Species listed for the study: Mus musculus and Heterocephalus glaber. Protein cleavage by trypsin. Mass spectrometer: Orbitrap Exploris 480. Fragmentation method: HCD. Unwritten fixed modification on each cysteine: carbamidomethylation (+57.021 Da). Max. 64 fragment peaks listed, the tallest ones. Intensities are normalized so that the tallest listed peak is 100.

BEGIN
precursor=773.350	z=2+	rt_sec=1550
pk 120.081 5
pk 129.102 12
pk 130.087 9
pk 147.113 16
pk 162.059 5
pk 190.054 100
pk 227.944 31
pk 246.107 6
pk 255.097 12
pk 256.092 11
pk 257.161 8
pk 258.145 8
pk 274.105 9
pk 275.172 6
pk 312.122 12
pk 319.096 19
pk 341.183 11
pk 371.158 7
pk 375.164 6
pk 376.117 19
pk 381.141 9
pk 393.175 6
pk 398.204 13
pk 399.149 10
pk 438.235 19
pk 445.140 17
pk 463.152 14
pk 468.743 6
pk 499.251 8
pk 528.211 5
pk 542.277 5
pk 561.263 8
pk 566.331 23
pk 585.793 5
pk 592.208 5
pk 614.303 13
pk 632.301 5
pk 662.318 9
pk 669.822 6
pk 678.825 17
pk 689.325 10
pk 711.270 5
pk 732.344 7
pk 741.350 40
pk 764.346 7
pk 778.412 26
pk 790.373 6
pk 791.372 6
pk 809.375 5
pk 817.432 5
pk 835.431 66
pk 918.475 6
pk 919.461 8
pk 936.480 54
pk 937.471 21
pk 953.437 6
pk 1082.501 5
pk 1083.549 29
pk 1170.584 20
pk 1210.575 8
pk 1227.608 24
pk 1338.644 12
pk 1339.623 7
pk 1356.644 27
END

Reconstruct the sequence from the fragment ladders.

A precursor at m/z 773.350 with charge 2+ means a neutral mass of 1544.685 Da.

y ladder from the C-terminus, baseline water + proton = 19.018:
y1 147.113: +128.095 = K
y2 275.172: +128.059 = Q
y3 438.235: +163.063 = Y
y4 566.331: +128.096 = K
y6 778.412: +212.081 = a gap consistent with D + P
y7 835.431: +57.019 = G
y8 936.480: +101.049 = T
y9 1083.549: +147.069 = F
y10 1170.584: +87.035 = S
y11 1227.608: +57.024 = G
y12 1356.644: +129.036 = E
What is left from the last y ion to MH+: 189.05 = M(+15.99) with the terminal +42.01

b ladder, starting at 1.007 for a proton, read from the N-terminus:
b1 190.054: +189.047 = M(+15.99) with the terminal +42.01
b2 319.096: +129.042 = E
b3 376.117: +57.021 = G
b4 463.152: +87.035 = S
b6 711.270: +248.118 = a gap consistent with F + T

These steps get as far as [+42.0106]-M[+15.9949]EGSFTG[212.081 Da]KYQK, leaving the gaps open.

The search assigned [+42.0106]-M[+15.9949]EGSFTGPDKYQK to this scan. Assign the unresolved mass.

PD accounts for the 212.081 gap (calc. 212.080).
The whole peptide comes to 1544.682 Da, against 1544.685 measured.

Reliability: 0.99
Annotation: y(1) (147.113), y(2) (275.172), y(3) (438.235), y(4) (566.331), y(6) (778.412), y(7) (835.431), y(8) (936.480), y(8)++ (468.743), y(9) (1083.549), y(9)++ (542.277), y(10) (1170.584), y(10)++ (585.793), y(11) (1227.608), y(11)++ (614.303), y(12) (1356.644), y(12)++ (678.825), b(1) (190.054), b(2) (319.096), b(3) (376.117), b(4) (463.152), b(6) (711.270), y(1)-H2O (129.102), y(1)-NH3 (130.087), y(2)-H2O (257.161), y(2)-NH3 (258.145), y(8)-H2O (918.475), y(8)-NH3 (919.461), y(11)-NH3 (1210.575), y(12)-H2O (1338.644), y(12)-NH3 (1339.623), y(12)-H2O++ (669.822), b(2)-CH4SO (255.097), b(3)-CH4SO (312.122), b(4)-CH4SO (399.149), b(4)-H2O (445.140), b(5)-H2O (592.208), a(1) (162.059), parent-CH4SO++ (741.350), parent-H2O++ (764.346), int EGS-H2O (256.092), int EGS (274.105), int PDK (341.183), int TGPD (371.158), int GSFT (393.175), int GPDK (398.204), int PDKYQ (632.301), imm F (120.081)